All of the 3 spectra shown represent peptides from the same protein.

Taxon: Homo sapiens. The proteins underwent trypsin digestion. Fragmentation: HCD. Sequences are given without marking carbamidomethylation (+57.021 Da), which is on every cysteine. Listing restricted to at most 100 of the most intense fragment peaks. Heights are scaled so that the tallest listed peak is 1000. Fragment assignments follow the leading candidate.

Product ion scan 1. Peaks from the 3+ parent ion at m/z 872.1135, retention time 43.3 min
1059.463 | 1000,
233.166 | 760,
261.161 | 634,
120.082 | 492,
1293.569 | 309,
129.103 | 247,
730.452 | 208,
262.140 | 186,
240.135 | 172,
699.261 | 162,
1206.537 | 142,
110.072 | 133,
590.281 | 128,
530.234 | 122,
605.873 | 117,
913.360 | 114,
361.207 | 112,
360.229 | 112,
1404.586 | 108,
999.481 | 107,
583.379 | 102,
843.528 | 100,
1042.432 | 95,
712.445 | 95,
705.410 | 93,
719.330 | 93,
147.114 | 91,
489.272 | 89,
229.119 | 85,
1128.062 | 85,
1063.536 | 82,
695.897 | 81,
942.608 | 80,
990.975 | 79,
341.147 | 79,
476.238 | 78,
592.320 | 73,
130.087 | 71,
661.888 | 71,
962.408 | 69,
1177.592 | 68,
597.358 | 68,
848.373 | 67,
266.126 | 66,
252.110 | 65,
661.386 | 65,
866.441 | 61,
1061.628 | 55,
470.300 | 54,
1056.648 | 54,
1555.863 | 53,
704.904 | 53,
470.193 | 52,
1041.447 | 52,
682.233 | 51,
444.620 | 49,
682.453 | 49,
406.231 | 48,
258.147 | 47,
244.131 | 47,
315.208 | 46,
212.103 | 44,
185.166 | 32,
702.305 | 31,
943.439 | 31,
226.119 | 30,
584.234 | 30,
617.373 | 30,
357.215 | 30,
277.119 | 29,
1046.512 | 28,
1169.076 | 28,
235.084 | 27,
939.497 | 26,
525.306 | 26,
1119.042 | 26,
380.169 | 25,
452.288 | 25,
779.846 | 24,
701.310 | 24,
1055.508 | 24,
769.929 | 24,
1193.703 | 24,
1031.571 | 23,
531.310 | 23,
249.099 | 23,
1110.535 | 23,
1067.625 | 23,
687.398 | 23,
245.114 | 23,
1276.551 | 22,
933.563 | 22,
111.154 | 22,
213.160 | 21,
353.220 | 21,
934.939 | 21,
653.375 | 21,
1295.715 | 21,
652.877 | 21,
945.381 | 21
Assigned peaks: 110.072 is Imm-H | 120.082 is Imm-F | 129.103 is y1-H2O | 130.087 is y1-NH3 | 147.114 is y1 | 185.166 is int LV-CO | 212.103 is int PN | 213.160 is int LV | 229.119 is int VE | 233.166 is a2 | 240.135 is int EK-H2O | 244.131 is y2-H2O | 245.114 is y2-NH3 | 252.110 is int NH | 258.147 is int EK | 261.161 is b2 | 262.140 is y2 | 266.126 is int HQ | 341.147 is int PNE | 357.215 is b6-NH3^2 | 360.229 is b3 | 361.207 is y3 | 380.169 is int NHQ | 470.193 is int PNEE | 470.300 is int LVEK | 476.238 is y4 | 489.272 is b4 | 530.234 is y9^2 | 584.234 is int PNEEN | 590.281 is y5 | 597.358 is b10^2 | 617.373 is b5 | 652.877 is b11-NH3^2 | 653.375 is b11-NH3^2 iso1 | 661.386 is b11^2 | 661.888 is b11^2 iso1 | 695.897 is b12-H2O^2 | 699.261 is int PNEEND | 701.310 is y6-H2O | 702.305 is y6-NH3 | 704.904 is b12^2 | 712.445 is b6-H2O | 719.330 is y6 | 730.452 is b6 | 769.929 is b13-NH3^2 | 779.846 is y13^2 | 843.528 is b7 | 848.373 is y7 | 866.441 is prec-NH3^3 | 939.497 is b16-H2O^2 | 942.608 is b8 | 945.381 is y8-NH3 | 962.408 is y8 | 990.975 is y17-NH3^2 | 999.481 is y17^2 | 1041.447 is y9-H2O | 1042.432 is y9-NH3 | 1056.648 is b9 | 1059.463 is y9 | 1063.536 is y18^2 | 1119.042 is b19-NH3^2 | 1128.062 is y19^2 | 1169.076 is y20-NH3^2 | 1177.592 is y20^2 | 1193.703 is b10 | 1206.537 is y10 | 1276.551 is y11-NH3 | 1293.569 is y11 | 1404.586 is y12-NH3 | 1555.863 is b13
Candidates:
#1 FLVEKILVNHQSFPNEENDVDK | 99%

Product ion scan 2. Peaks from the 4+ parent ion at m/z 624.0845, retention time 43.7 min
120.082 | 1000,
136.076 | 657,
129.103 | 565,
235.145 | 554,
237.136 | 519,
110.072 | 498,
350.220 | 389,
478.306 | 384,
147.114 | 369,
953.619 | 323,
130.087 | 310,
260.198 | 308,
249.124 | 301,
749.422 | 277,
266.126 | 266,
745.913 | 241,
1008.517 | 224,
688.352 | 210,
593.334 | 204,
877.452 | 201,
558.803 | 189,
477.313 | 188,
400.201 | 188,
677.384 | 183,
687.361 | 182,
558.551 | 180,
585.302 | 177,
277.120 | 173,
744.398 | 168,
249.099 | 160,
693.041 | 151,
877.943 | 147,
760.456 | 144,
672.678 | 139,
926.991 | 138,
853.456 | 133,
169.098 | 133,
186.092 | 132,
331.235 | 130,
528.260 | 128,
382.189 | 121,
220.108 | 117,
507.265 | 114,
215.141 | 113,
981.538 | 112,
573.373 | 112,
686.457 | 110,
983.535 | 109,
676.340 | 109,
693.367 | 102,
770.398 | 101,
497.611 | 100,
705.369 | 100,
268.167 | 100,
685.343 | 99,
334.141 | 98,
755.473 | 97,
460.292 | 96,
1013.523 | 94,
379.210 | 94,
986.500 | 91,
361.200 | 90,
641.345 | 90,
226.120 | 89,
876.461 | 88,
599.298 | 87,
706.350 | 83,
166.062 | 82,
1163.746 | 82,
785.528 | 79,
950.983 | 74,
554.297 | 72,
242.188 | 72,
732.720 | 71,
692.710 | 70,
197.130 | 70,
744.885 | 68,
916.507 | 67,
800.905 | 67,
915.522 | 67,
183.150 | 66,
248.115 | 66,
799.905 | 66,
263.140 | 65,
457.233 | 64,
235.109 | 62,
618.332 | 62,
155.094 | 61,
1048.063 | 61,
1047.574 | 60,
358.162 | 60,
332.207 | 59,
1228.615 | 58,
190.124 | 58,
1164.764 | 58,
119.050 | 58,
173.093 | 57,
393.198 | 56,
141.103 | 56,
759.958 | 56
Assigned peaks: 110.072 is Imm-H | 120.082 is Imm-F | 129.103 is y1-H2O | 130.087 is y1-NH3 | 136.076 is Imm-Y | 147.114 is y1 | 173.093 is int AT | 197.130 is int TI-H2O | 215.141 is int TI | 235.109 is int FS | 235.145 is a2 | 237.136 is int VH | 242.188 is y2-H2O | 260.198 is y2 | 263.140 is b2 | 266.126 is int HQ | 331.235 is y3 | 334.141 is int DFA | 379.210 is int HQL | 382.189 is b3-H2O | 400.201 is b3 | 457.233 is int HYR | 460.292 is y4-H2O | 478.306 is y4 | 497.611 is y13^3 | 528.260 is b4 | 558.551 is y19^4 | 558.803 is y19^4 iso1 | 593.334 is y5 | 618.332 is y16^3 | 641.345 is b5 | 672.678 is b17^3 | 677.384 is y12^2 | 744.398 is y19^3 | 745.913 is y13^2 | 749.422 is y7 | 770.398 is b6-H2O | 853.456 is y15^2 | 926.991 is y16^2 | 983.535 is y17^2 | 1008.517 is b17^2 | 1047.574 is y18^2
Candidates:
#1 YVHQLFSQHYRATIGVDFALK | 99%

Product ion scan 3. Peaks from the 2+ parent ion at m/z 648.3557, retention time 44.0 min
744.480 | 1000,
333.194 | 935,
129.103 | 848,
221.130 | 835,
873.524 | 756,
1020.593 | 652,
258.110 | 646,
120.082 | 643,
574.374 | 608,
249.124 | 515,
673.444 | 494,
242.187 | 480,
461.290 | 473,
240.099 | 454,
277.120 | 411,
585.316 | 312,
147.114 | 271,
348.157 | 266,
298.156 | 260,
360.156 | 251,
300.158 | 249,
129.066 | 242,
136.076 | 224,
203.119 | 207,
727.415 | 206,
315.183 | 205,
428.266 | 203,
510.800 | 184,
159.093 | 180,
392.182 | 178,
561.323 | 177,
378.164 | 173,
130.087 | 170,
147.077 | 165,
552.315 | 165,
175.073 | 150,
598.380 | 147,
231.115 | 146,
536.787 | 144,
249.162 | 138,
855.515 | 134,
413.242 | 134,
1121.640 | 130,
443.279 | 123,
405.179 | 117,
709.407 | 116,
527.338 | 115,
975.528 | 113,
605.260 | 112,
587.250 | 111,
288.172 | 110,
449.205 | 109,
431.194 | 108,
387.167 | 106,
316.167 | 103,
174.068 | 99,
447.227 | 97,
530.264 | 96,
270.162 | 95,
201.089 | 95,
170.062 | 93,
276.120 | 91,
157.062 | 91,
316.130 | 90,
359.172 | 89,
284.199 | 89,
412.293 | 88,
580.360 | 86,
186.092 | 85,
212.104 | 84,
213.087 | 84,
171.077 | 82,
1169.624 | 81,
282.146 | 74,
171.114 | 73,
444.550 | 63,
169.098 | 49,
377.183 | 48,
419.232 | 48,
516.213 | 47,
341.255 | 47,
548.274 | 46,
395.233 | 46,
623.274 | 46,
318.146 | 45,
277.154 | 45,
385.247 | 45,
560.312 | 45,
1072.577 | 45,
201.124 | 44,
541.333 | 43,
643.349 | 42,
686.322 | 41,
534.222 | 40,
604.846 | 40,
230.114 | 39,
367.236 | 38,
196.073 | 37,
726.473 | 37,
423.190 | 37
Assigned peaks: 120.082 is Imm-F | 129.103 is y1-H2O | 130.087 is y1-NH3 | 147.077 is a2 | 147.114 is y1 | 157.062 is b2-H2O | 159.093 is Imm-W | 171.114 is int AV | 175.073 is b2 | 201.089 is int EA | 221.130 is int TF-CO | 231.115 is int TF-H2O | 242.187 is int LK | 249.124 is int TF | 258.110 is b3-H2O | 276.120 is b3 | 277.120 is int FE | 282.146 is int EAV-H2O | 284.199 is int AVL | 300.158 is int EAV | 315.183 is y2-H2O | 316.167 is y2-NH3 | 333.194 is y2 | 341.255 is int VLK | 348.157 is int FEA | 405.179 is b4-H2O | 412.293 is int AVLK | 413.242 is int EAVL | 423.190 is b4 | 428.266 is int LKW | 443.279 is y3-H2O | 447.227 is int FEAV | 449.205 is int TFEA | 461.290 is y3 | 510.800 is y8^2 | 527.338 is int VLKW | 534.222 is b5-H2O | 552.315 is y9-H2O^2 | 561.323 is y9^2 | 574.374 is y4 | 604.846 is y10^2 | 605.260 is b6-H2O | 623.274 is b6 | 673.444 is y5 | 744.480 is y6 | 855.515 is y7-H2O | 873.524 is y7 | 1020.593 is y8 | 1121.640 is y9
Candidates:
#1 SSTFEAVLKWK | 99%

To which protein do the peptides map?
Ras-related protein Rab-32 (RAB32, Q13637).

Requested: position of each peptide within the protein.
YVHQLFSQHYRATIGVDFALK (45-65), SSTFEAVLKWK (111-121), FLVEKILVNHQSFPNEENDVDK (187-208).

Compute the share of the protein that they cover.
Residues covered: 54; residues in the protein: 225; coverage: 24%.